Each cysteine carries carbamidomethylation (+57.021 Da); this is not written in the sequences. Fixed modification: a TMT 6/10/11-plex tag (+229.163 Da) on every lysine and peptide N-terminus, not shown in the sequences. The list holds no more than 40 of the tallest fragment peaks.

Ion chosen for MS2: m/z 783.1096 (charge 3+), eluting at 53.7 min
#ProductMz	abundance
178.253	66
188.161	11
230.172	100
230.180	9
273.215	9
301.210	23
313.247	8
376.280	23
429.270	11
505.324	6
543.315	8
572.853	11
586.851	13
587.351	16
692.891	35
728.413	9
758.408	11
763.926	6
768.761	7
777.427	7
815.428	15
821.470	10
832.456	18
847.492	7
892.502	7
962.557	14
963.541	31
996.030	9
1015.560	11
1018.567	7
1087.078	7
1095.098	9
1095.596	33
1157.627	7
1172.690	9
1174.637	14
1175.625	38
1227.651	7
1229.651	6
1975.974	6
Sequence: AQNNTGKPDAAQSTQ[+0.9840]K
How sure: fairly confident, 95%
Other candidates: none
Chemical formula: C90[13C]12H170N25[15N]3O34
Observed mass: 2346.307 Da
Order not shown by the fragments: N4-T5, P8-D9, Q12-T14
Fragment ions:
tag ion 230.172
a1 273.215
b1 301.210
y1 376.280
b2 429.270
y2 505.324
b3 543.315
b7(2+) 586.851
b7(2+) iso1 587.351
b9(2+) 692.891
b10(2+) 728.413
b5 758.408
b11(2+) 763.926
prec-17(3+) 777.427
b6 815.428
y5 821.470
y6 892.502
y7 963.541
b7 1172.690
y9 1175.625

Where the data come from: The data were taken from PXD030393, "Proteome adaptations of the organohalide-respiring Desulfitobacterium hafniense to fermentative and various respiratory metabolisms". Sample species: Desulfitobacterium hafniense DCB-2. The sample: strain: DCB-2; material: cells; extract: OFF-Gel peptide fraction; fraction: 11. Enzyme used for proteolysis: trypsin. Spectra from Orbitrap Fusion Lumos, fragmentation method HCD.